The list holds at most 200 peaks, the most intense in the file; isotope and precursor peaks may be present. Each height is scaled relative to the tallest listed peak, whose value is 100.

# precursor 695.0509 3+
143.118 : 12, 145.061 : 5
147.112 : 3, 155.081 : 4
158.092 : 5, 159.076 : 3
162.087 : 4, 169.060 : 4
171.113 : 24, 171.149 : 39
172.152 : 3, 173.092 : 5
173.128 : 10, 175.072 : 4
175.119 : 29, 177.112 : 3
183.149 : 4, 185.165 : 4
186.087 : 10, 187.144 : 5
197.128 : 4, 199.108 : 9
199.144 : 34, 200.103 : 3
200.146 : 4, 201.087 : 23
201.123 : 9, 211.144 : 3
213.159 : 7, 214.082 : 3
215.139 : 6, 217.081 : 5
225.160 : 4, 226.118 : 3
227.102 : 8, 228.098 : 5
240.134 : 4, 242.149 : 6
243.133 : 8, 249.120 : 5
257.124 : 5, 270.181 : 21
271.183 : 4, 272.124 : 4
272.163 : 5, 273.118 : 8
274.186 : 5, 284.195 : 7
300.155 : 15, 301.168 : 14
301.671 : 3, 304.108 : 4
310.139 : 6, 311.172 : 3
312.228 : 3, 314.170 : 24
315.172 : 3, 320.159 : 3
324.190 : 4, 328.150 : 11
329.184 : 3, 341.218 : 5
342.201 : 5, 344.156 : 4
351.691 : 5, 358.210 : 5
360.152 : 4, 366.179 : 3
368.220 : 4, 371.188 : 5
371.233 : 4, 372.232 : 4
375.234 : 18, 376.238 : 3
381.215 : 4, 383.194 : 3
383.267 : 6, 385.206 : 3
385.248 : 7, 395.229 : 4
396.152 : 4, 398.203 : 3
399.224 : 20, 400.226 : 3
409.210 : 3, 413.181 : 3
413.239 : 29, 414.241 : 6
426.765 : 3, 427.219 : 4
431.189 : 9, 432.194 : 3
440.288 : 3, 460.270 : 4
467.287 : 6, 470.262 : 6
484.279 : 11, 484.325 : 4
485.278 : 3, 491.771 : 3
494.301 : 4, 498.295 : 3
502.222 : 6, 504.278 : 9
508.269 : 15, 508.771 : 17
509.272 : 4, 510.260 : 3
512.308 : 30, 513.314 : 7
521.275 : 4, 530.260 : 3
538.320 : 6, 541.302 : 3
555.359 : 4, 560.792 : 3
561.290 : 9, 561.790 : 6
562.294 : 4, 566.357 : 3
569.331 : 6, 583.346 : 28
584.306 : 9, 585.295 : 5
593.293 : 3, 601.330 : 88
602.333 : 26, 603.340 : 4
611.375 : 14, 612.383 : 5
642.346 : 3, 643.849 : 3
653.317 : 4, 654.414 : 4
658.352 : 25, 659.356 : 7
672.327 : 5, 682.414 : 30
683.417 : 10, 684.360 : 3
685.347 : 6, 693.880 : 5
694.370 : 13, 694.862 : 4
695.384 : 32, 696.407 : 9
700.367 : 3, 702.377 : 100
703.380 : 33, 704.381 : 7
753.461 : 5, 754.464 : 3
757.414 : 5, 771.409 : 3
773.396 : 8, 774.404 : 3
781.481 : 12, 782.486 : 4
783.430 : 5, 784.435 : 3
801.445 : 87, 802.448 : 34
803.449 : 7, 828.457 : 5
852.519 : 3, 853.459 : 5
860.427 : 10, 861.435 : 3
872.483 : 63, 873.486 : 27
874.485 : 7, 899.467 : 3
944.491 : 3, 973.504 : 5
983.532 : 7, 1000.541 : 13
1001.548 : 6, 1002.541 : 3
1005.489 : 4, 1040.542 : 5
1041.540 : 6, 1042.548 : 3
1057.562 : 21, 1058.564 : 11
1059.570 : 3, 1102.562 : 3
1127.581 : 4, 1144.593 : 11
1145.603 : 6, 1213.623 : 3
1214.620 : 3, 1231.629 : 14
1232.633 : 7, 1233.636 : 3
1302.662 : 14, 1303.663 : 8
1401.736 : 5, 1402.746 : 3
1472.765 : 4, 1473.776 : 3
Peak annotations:
m/z 143.118: int. VA-CO
m/z 145.061: int. SG
m/z 158.092: y1-NH3
m/z 159.076: int. AS
m/z 171.113: int. VA
m/z 171.149: a2
m/z 172.152: a2 13C
m/z 173.092: int. AE-CO
m/z 173.128: int. VT-CO
m/z 175.072: int. SS
m/z 175.119: y1
m/z 185.165: int. LV-CO
m/z 186.087: int. GQ
m/z 199.108: int. TP
m/z 199.144: b2
m/z 200.103: int. QA
m/z 200.146: b2 13C
m/z 201.087: int. AE
m/z 201.123: int. VT
m/z 213.159: int. LV
m/z 215.139: int. EL-CO
m/z 227.102: int. PE
m/z 242.149: int. AVA
m/z 243.133: int. EL
m/z 257.124: int. GQA
m/z 270.181: b3
m/z 271.183: b3 13C
m/z 272.163: int. AVT
m/z 273.118: int. SGQ
m/z 274.186: y2
m/z 284.195: int. LVA
m/z 300.155: int. VAE
m/z 301.168: y5++
m/z 301.671: y5++ 13C
m/z 310.139: int. TPE-H2O
m/z 314.170: int. AEL
m/z 315.172: int. AEL 13C
m/z 324.190: int. ELV-H2O
m/z 328.150: int. TPE
m/z 329.184: int. AVAS
m/z 341.218: int. VAVA
m/z 342.201: int. ELV
m/z 344.156: int. SGQA
m/z 351.691: y6++
m/z 358.210: y3-NH3
m/z 360.152: int. SSGQ
m/z 375.234: y3
m/z 376.238: y3 13C
m/z 381.215: b4-H2O
m/z 383.267: int. LVAV
m/z 399.224: b4
m/z 400.226: b4 13C
m/z 413.239: int. VAEL
m/z 414.241: int. VAEL 13C
m/z 427.219: int. VTPE
m/z 491.771: y9-H2O++
m/z 494.301: b5-H2O
m/z 504.278: y4
m/z 512.308: b5
m/z 513.314: b5 13C
m/z 584.306: y5-NH3
m/z 601.330: y5
m/z 602.333: y5 13C
m/z 603.340: y5 13C2
m/z 611.375: b6
m/z 612.383: b6 13C
m/z 654.414: a7
m/z 682.414: b7
m/z 683.417: b7 13C
m/z 684.360: y6-H2O
m/z 685.347: y6-NH3
m/z 702.377: y6
m/z 703.380: y6 13C
m/z 704.381: y6 13C2
m/z 781.481: b8
m/z 782.486: b8 13C
m/z 783.430: y7-H2O
m/z 784.435: y7-H2O 13C
m/z 801.445: y7
m/z 802.448: y7 13C
m/z 803.449: y7 13C2
m/z 852.519: b9
m/z 872.483: y8
m/z 873.486: y8 13C
m/z 874.485: y8 13C2
m/z 1000.541: y9
m/z 1001.548: y9 13C
m/z 1040.542: y10-NH3
m/z 1041.540: y10-NH3 13C
m/z 1042.548: y10-NH3 13C2
m/z 1057.562: y10
m/z 1058.564: y10 13C
m/z 1059.570: y10 13C2
m/z 1144.593: y11
m/z 1145.603: y11 13C
m/z 1213.623: y12-H2O
m/z 1214.620: y12-H2O 13C
m/z 1231.629: y12
m/z 1232.633: y12 13C
m/z 1233.636: y12 13C2
m/z 1302.662: y13
m/z 1303.663: y13 13C
m/z 1401.736: y14
m/z 1402.746: y14 13C
m/z 1472.765: y15
m/z 1473.776: y15 13C
Proposed peptide: VVAELVAVASSGQAVTPETVR
Confidence: 99%
Lower-ranked matches: none
Modifications: none; Chemical formula: C90H155N25O31; Monoisotopic mass: 2082.1321 Da; Precursor error: -0.6 ppm; Explained intensity: 73%; Bond coverage: 19 of 20; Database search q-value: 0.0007; Organism: Mycolicibacterium smegmatis; Measured neutral mass: 2082.131 Da; Order not fixed by the main ion series: none

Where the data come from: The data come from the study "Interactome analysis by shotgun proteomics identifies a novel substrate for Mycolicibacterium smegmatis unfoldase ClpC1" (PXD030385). The origin of the sample is Mycolicibacterium smegmatis MC2 155. Digest: trypsin. What were the spectra measured on? Q Exactive.